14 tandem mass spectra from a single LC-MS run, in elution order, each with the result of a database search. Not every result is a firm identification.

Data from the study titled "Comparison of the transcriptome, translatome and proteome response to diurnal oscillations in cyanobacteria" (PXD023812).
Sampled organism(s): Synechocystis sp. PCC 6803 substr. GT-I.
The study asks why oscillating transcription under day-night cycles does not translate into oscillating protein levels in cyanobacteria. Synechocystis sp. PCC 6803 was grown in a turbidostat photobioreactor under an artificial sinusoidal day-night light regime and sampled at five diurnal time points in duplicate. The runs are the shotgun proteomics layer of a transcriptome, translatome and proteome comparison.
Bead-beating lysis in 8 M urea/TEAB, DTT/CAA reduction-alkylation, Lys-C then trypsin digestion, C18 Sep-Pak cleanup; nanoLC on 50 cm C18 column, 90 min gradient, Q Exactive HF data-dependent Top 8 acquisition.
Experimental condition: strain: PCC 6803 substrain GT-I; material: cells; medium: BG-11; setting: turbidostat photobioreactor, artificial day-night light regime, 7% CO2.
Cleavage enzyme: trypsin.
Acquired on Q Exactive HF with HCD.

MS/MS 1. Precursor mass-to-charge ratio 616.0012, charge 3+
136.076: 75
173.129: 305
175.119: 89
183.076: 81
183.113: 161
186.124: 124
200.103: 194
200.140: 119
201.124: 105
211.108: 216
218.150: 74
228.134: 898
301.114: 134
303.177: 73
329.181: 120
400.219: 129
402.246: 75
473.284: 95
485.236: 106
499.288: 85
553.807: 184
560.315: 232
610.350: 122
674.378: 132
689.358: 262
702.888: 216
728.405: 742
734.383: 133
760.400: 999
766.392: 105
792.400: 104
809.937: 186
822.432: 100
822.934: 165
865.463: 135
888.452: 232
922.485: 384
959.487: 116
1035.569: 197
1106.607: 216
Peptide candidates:
#1 LNVN(+0.98)GGAIALGHPIGASGAR (confidence 99%)
Annotation: 175.12 is y1; 303.18 is y3; 728.41 is y8; 865.46 is y9; 922.49 is y10; 1035.57 is y11; 1106.61 is y12; 553.81 is y12++; 610.35 is y13++; 674.38 is y15++; 702.89 is y16++; 760.40 is y17++; 809.94 is y18++; 228.13 is b2; 211.11 is b2-NH3; 200.14 is a2; 301.11 is int(N(+0.98)GGA); 329.18 is int(IGAS)

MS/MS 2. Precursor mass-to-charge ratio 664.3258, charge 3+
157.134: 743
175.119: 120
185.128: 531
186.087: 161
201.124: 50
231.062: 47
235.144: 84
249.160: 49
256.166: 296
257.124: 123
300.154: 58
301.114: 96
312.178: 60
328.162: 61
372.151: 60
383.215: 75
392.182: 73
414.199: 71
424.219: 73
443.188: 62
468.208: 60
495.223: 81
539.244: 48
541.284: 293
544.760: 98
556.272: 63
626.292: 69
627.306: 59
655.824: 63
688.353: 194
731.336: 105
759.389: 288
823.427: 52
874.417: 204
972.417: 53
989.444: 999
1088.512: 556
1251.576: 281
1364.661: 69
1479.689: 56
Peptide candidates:
#1 ALAANADLYVN(+0.98)DAFGTAHR (confidence 99%)
Annotation: 175.12 is y1; 312.18 is y2; 383.22 is y3; 541.28 is y5; 688.35 is y6; 759.39 is y7; 874.42 is y8; 989.44 is y9; 495.22 is y9++; 1088.51 is y10; 544.76 is y10++; 1251.58 is y11; 626.29 is y11++; 1364.66 is y12; 1479.69 is y13; 185.13 is b2; 256.17 is b3; 627.31 is b7; 972.42 is y9-NH3; 731.34 is y13-H2O++; 424.22 is b5-NH3; 157.13 is a2; 186.09 is int(AN); 231.06 is int(N(+0.98)D); 257.12 is int(AAN); 300.15 is int(ADL); 301.11 is int(NAD); 328.16 is int(AANA); 372.15 is int(ANAD); 392.18 is int(DLY); 414.20 is int(NADL)

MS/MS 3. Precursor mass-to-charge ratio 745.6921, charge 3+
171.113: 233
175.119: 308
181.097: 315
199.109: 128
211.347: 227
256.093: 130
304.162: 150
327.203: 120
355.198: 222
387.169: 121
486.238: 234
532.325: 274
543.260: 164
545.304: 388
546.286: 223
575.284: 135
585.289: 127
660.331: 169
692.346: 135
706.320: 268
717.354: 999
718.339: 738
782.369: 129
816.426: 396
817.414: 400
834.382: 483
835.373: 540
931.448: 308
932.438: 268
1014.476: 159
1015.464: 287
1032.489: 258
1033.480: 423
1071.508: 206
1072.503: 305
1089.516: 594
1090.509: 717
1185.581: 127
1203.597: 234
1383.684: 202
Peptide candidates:
#1 MPSAVGYQ(+0.98)PTLGTDVGDLQER (confidence 40%)
#2 MPSAVGYQPTLGTDVGDLQ(+0.98)ER (confidence 10%)
The peaks do not settle the modification site.
Annotation for the first candidate: 175.12 is y1; 304.16 is y2; 545.30 is y4; 660.33 is y5; 717.35 is y6; 816.43 is y7; 931.45 is y8; 1032.49 is y9; 1089.52 is y10; 387.17 is b4; 486.24 is b5; 543.26 is b6; 706.32 is b7; 835.37 is b8; 1014.48 is y9-H2O; 1071.51 is y10-H2O; 1383.68 is y13-NH3; 692.35 is y13-NH3++; 1015.46 is b10-H2O; 171.11 is int(AV); 181.10 is int(PT-H2O); 199.11 is int(PT); 355.20 is int(PSAV); 575.28 is int(PSAVGY); 585.29 is int(PTLGTD)

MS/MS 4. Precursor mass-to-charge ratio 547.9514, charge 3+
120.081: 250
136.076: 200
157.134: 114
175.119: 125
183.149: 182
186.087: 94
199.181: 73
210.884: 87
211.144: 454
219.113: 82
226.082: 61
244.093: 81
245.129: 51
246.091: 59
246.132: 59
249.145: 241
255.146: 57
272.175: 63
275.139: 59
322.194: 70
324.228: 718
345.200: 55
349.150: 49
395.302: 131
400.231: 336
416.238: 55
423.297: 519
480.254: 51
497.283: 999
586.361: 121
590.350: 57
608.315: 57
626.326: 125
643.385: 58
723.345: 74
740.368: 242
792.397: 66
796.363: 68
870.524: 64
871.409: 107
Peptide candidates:
#1 (+26.02)-IALVYGQMNEPPGAR (confidence 90%)
Annotation: 175.12 is y1; 400.23 is y4; 497.28 is y5; 249.15 is y5++; 626.33 is y6; 740.37 is y7; 871.41 is y8; 211.14 is b2; 324.23 is b3; 423.30 is b4; 586.36 is b5; 643.39 is b6; 480.25 is y5-NH3; 608.32 is y6-H2O; 723.35 is y7-NH3; 183.15 is a2; 395.30 is a4; 186.09 is int(GQ); 226.08 is int(NE-H2O); 244.09 is int(NE); 246.09 is int(MN); 349.15 is int(YGQ); 136.08 is Imm-Y

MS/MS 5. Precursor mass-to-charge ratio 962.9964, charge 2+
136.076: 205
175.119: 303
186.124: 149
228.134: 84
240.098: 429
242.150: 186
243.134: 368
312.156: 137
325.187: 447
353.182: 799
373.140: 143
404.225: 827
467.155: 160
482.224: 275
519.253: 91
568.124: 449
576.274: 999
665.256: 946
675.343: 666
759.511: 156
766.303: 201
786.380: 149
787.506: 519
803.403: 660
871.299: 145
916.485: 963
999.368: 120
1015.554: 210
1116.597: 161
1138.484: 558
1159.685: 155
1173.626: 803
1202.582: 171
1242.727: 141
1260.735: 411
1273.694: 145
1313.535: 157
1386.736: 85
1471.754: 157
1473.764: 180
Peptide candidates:
#1 KVVLFSLPGAFTPTC(+57.02)SSN (confidence 60%)
Annotation: 467.16 is y4; 665.26 is y6; 766.30 is y7; 1138.48 is y11; 787.51 is b7; 1159.69 is b11; 1260.74 is b12; 1242.73 is b12-H2O; 759.51 is a7

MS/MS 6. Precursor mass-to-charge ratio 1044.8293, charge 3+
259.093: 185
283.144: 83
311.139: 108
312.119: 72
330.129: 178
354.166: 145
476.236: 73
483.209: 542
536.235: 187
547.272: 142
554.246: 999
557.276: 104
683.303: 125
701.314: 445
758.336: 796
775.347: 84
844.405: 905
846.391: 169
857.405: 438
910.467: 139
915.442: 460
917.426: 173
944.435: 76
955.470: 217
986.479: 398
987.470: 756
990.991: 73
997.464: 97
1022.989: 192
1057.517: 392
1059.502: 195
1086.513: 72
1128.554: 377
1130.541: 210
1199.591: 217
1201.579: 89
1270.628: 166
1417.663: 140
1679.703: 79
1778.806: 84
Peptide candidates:
#1 Q(+0.98)IEEAFGVSAAAPVGGMVM(+15.99)AAAAAAPAEAAEEK (confidence 90%)
Annotation: 476.24 is y4; 547.27 is y5; 844.41 is y8; 915.44 is y9; 986.48 is y10; 1057.52 is y11; 1128.55 is y12; 1199.59 is y13; 1270.63 is y14; 1417.66 is y15; 354.17 is b3-H2O; 483.21 is b4-H2O; 554.25 is b5-H2O; 701.31 is b6-H2O; 758.34 is b7-H2O; 857.41 is b8-H2O; 944.44 is b9-H2O; 1086.51 is b11-H2O; 259.09 is int(EE); 312.12 is int(EEA-H2O); 330.13 is int(EEA)

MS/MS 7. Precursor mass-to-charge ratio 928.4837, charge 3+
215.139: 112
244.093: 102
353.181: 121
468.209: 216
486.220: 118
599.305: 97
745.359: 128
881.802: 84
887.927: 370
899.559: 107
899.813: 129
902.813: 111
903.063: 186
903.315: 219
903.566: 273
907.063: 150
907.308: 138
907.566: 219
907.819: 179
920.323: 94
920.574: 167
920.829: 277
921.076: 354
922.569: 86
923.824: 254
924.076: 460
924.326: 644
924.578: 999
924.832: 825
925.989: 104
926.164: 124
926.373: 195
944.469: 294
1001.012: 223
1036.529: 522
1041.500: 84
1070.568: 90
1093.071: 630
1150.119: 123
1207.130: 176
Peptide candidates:
#1 ELQDIIAILGLDELS(+27.99)EEDRLTVDR (confidence 20%)
#2 ELQDIIAILGLDELSEEDRLT(+27.99)VDR (confidence 15%)
The peaks do not settle the modification site.
Annotation for the first candidate: 745.36 is y12++; 887.93 is y15++; 944.47 is y16++; 1001.01 is y17++; 1036.53 is y18++; 1093.07 is y19++; 1207.13 is y21++; 486.22 is b4; 599.31 is b5; 353.18 is b3-H2O; 468.21 is b4-H2O; 215.14 is a2

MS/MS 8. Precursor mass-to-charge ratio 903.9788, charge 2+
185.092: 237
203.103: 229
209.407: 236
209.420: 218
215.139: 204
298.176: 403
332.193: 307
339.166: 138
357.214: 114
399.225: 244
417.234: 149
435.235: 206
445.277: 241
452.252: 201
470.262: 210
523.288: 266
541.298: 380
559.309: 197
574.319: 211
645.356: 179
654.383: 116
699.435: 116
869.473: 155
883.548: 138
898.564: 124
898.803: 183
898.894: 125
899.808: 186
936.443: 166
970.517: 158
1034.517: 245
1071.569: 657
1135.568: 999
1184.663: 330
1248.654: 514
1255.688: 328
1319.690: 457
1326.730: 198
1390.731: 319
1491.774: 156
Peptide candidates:
#1 TTLTAAITM(+15.99)T(+27.99)LAELGGAK (confidence 85%)
Annotation: 332.19 is y4; 445.28 is y5; 574.32 is y6; 645.36 is y7; 1034.52 is y10; 1135.57 is y11; 1248.65 is y12; 1319.69 is y13; 1390.73 is y14; 1491.77 is y15; 203.10 is b2; 417.23 is b4; 559.31 is b6; 869.47 is y9-H2O; 970.52 is y10-CH4SO; 1071.57 is y11-CH4SO; 1255.69 is y13-CH4SO; 1326.73 is y14-CH4SO; 185.09 is b2-H2O; 298.18 is b3-H2O; 399.23 is b4-H2O; 470.26 is b5-H2O; 541.30 is b6-H2O; 654.38 is b7-H2O; 215.14 is int(TL); 357.21 is int(LTAA)

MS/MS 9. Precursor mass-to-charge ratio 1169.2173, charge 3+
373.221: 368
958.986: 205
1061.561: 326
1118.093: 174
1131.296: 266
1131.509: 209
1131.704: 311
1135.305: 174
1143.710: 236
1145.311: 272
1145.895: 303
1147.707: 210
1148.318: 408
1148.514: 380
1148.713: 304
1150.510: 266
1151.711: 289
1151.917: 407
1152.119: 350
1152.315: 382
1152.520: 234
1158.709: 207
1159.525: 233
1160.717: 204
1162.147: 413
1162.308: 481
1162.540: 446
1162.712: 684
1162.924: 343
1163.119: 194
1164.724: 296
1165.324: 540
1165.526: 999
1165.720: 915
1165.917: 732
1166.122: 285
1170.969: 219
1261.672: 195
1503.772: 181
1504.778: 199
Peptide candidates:
#1 IIESN(+0.98)GWQWSDC(+57.02)LPEWGGQSLGEIFLEPTR (confidence 35%)
#2 IIESNGWQWSDC(+57.02)LPEWGGQ(+0.98)SLGEIFLEPTR (confidence 5%)
Annotation for the first candidate: 373.22 is y3; 1061.56 is y9; 1261.67 is y11; 1503.77 is y14; 1504.78 is y14 isotope

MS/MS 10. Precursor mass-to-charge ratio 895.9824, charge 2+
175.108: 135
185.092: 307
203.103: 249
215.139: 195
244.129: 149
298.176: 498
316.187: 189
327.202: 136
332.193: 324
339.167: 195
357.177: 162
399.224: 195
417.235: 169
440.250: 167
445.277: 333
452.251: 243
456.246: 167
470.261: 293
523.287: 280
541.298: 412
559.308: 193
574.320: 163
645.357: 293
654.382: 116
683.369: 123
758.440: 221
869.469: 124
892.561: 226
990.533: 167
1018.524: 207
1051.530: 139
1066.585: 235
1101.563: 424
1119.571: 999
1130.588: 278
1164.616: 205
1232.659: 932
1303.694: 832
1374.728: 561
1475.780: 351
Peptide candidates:
#1 TTLTAAITMT(+27.99)LAELGGAK (confidence 55%)
#2 TTLTAAIT(+27.99)MTLAELGGAK (confidence 35%)
The peaks do not settle the modification site.
Annotation for the first candidate: 332.19 is y4; 445.28 is y5; 574.32 is y6; 645.36 is y7; 758.44 is y8; 1018.52 is y10; 1119.57 is y11; 1232.66 is y12; 1303.69 is y13; 1374.73 is y14; 1475.78 is y15; 203.10 is b2; 316.19 is b3; 417.24 is b4; 559.31 is b6; 869.47 is y9-H2O; 1101.56 is y11-H2O; 185.09 is b2-H2O; 298.18 is b3-H2O; 399.22 is b4-H2O; 470.26 is b5-H2O; 541.30 is b6-H2O; 654.38 is b7-H2O; 175.11 is a2; 215.14 is int(TL); 244.13 is int(TAA); 357.18 is int(ELGG)

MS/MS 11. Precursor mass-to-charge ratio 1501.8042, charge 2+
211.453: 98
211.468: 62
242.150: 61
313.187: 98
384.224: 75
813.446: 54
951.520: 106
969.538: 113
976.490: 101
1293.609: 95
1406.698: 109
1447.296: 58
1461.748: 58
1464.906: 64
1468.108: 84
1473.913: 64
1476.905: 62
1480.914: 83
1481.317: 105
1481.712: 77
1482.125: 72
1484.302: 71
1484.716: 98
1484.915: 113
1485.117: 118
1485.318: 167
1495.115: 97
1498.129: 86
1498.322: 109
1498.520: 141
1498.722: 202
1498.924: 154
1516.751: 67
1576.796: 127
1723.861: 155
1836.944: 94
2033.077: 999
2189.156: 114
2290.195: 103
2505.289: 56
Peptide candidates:
#1 GIAAIASQTGVPVIFGILTTDTMQQALER via the M+1 peak (confidence 90%)
Annotation: 976.49 is y8; 1293.61 is y11; 1406.70 is y12; 1576.80 is y14; 1723.86 is y15; 1836.94 is y16; 2033.08 is y18; 2189.16 is y20; 2290.20 is y21; 2505.29 is y23; 242.15 is b3; 313.19 is b4; 813.45 is b9; 969.54 is b11; 951.52 is b11-H2O

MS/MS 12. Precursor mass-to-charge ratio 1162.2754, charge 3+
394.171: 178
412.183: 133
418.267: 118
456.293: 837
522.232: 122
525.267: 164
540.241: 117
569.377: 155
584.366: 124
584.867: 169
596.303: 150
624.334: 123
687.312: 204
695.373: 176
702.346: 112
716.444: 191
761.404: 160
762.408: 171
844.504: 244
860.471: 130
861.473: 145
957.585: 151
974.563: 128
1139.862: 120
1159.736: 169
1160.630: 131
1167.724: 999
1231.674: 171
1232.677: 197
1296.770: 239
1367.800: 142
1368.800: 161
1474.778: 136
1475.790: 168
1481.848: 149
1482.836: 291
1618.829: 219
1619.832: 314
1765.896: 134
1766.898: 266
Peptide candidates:
#1 GVTVN(+0.98)AVAPGFIATDMTENLNAEPILQFIPLAR via the M+1 peak (confidence 35%)
#2 GVTVN(+0.98)AVAPGFIATDMTEN(+0.98)LNAEPILQFIPLAR (confidence 25%)
#3 GVTVN(+0.98)AVAPGFIATDMTENLN(+0.98)AEPILQFIPLAR (confidence 15%)
#4 GVTVNAVAPGFIATDMTENLN(+0.98)AEPILQFIPLAR via the M+1 peak (confidence 5%)
Annotation for the first candidate: 456.29 is y4; 569.38 is y5; 716.44 is y6; 844.50 is y7; 957.59 is y8; 1167.72 is y10; 584.37 is y10++; 1296.77 is y11; 1367.80 is y12; 1481.85 is y13; 525.27 is b6-H2O; 624.33 is b7-H2O; 695.37 is b8-H2O; 412.18 is int(NAEP); 584.87 is y10++ isotope; 1368.80 is y12 isotope

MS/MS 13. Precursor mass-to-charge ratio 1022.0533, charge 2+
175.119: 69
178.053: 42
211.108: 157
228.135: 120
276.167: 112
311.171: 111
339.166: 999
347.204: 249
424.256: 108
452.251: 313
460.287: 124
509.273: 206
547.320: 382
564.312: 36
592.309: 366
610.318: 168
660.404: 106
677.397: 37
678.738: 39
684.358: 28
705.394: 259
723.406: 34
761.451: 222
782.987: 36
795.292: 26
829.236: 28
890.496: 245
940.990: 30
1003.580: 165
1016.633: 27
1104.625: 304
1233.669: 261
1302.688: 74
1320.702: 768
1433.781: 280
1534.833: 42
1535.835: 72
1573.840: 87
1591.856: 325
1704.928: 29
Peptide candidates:
#1 LN(-17.03)QIGTLSETLETISLATR (confidence 45%)
#2 LNQ(-17.03)IGTLSETLETISLATR (confidence 30%)
The peaks do not settle the modification site.
Annotation for the first candidate: 175.12 is y1; 276.17 is y2; 347.20 is y3; 460.29 is y4; 547.32 is y5; 660.40 is y6; 761.45 is y7; 890.50 is y8; 1003.58 is y9; 1104.63 is y10; 1233.67 is y11; 1320.70 is y12; 1433.78 is y13; 1534.83 is y14; 1591.86 is y15; 1704.93 is y16; 211.11 is b2; 339.17 is b3; 452.25 is b4; 509.27 is b5; 610.32 is b6; 723.41 is b7; 1302.69 is y12-H2O; 1573.84 is y15-H2O; 592.31 is b6-H2O; 705.39 is b7-H2O; 311.17 is a3; 424.26 is a4; 1535.84 is y14 isotope

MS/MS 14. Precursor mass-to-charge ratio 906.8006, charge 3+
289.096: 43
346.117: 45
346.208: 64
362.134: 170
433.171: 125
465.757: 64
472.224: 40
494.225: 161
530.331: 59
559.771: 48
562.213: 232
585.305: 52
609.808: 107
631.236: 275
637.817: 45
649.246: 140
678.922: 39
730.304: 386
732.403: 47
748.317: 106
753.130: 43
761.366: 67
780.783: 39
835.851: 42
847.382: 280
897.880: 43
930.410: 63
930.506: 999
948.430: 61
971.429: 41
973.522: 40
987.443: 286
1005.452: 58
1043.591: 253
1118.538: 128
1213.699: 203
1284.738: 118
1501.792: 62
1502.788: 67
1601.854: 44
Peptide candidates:
#1 (+26.02)-YGDAESVVTGIVGC(+57.02)AGLLPTMAAIAAGK (confidence 90%)
Annotation: 346.21 is y4; 530.33 is y6; 732.40 is y8; 930.51 is y10; 465.76 is y10++; 1043.59 is y11; 1213.70 is y13; 1284.74 is y14; 1501.79 is y16; 362.13 is b3; 433.17 is b4; 562.21 is b5; 649.25 is b6; 748.32 is b7; 847.38 is b8; 948.43 is b9; 1005.45 is b10; 1118.54 is b11; 631.24 is b6-H2O; 730.30 is b7-H2O; 987.44 is b10-H2O; 289.10 is int(GC(+57.02)A); 346.12 is int(GC(+57.02)AG); 472.22 is int(PTMAA); 585.31 is int(PTMAAI); 1502.79 is y16 isotope